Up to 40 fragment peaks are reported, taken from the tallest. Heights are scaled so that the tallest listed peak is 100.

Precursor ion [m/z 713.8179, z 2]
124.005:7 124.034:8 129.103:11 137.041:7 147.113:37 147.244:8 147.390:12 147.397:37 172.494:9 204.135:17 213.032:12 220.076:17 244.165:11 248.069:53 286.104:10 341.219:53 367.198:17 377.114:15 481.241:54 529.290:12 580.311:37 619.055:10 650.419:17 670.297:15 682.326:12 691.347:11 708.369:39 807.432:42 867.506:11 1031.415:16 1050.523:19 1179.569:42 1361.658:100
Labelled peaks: 147.11 y1 +K | 204.14 y2 +G | 367.20 y3 +Y | 481.24 y4 +N | 580.31 y5 +V | 708.37 y6 +Q | 807.43 y7 +V | 1050.52 y9 +NE | 1179.57 y10 +E | 670.30 y11^2 +C[Carbamidomethyl] | 248.07 b2 +SC[Carbamidomethyl] | 377.11 b3 +E | 129.10 y1-H2O | 691.35 y6-NH3 | 220.08 a2
Peptide: SC[Carbamidomethyl]ENEVQVNYGK - 99%
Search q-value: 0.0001; Protein: GDP-fucose protein O-fucosyltransferase 2 (LOC113492331, A0A7E5VBC9); Location: 31-42; Measured neutral mass: 1425.621 Da; Residues the ladder does not order: N4-E5

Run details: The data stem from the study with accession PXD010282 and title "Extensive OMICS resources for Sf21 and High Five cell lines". Species in the dataset: Spodoptera frugiperda and Trichoplusia ni. The sample: strain: High Five; material: cells; extract: tryptic peptides, high pH reversed-phase prefractionated; method: MaxQuant Andromeda peak list, HCD FTMS. Peptides were generated by digestion with trypsin. Fragment m/z values are singly charged equivalents where a charge could be assigned, and as recorded otherwise.